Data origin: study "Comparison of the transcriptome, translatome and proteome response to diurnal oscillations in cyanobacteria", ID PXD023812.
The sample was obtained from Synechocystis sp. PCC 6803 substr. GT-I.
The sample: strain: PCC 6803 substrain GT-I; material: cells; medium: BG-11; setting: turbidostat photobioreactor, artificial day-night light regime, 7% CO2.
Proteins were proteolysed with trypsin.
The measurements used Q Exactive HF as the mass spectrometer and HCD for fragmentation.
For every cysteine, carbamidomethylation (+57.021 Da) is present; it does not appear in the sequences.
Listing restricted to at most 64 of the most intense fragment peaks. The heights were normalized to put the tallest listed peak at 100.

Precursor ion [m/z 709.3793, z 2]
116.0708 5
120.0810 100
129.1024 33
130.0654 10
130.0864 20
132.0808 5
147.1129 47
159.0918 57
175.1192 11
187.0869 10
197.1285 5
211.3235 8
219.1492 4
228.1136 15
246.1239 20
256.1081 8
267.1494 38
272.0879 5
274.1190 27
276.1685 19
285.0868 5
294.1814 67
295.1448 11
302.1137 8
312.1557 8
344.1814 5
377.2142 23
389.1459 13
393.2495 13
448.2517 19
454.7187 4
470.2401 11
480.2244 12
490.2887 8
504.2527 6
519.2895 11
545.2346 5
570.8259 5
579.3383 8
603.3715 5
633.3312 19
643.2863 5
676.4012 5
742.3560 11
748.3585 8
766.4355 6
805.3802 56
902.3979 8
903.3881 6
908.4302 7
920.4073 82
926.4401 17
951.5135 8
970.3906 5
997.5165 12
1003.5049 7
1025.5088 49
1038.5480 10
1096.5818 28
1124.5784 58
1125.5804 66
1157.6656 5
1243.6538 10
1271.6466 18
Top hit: MT[+27.9949]PERVPSVVFK
Match probability: 70%
Alternatives: [+27.9949]-MTPERVPSVVFK (15%)
The site of the modification is ambiguous.
Protein match: Peroxiredoxin sll1621 (sll1621, P73728) | Taxon: Synechocystis sp. | Neutral mass: 1416.744 Da
Peak assignments (best match):
120.08 F immonium
129.10 y1-H2O
130.09 y1-NH3
147.11 y1
276.17 y2-H2O
294.18 y2
393.25 y3
454.72 b8-H2O^2+
504.25 b9-H2O^2+
570.83 y10-NH3^2+
579.34 y10^2+
643.29 b5
676.40 y6
742.36 b6
908.43 b8-H2O
926.44 b8
997.52 a9
1025.51 b9
1096.58 a10
1124.58 b10
1125.58 b10 M+1
1157.67 y10
1243.65 a11
1271.65 b11